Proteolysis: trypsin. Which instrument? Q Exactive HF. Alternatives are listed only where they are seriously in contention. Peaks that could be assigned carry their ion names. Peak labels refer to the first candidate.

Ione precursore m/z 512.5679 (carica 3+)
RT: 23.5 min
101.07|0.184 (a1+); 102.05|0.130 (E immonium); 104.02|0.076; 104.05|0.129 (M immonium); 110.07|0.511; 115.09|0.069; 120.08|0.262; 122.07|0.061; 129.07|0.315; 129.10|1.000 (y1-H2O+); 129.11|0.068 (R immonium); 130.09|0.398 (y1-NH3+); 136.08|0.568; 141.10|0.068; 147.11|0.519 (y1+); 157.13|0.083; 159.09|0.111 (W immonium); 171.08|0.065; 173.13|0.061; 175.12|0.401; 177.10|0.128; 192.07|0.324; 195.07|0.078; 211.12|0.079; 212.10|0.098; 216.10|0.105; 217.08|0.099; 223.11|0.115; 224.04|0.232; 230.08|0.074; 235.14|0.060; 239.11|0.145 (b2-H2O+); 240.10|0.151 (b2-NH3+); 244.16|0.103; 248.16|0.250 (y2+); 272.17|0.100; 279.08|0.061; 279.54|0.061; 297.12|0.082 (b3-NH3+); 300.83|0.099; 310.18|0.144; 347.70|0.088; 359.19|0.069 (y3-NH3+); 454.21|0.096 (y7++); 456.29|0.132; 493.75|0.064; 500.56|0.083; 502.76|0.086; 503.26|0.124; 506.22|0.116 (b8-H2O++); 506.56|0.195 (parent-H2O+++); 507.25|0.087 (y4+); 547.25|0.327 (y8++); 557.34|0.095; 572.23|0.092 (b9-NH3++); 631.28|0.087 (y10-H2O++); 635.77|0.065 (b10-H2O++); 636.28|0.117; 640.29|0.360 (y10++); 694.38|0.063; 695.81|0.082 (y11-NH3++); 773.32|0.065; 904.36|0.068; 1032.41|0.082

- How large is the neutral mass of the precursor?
  1534.682 Da, calculated as (m/z − 1.00728) × 3.

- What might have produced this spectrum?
  - QQGEWRDEMQTK, 99%

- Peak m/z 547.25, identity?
  The peak at m/z 547.25 comes from y8++, that is, the last 8 residues (WRDEMQTK), charge 2+.

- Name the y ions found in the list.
  y1, y2, y4, y7, y8 and y10.

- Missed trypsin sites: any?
  1 skipped, after R6.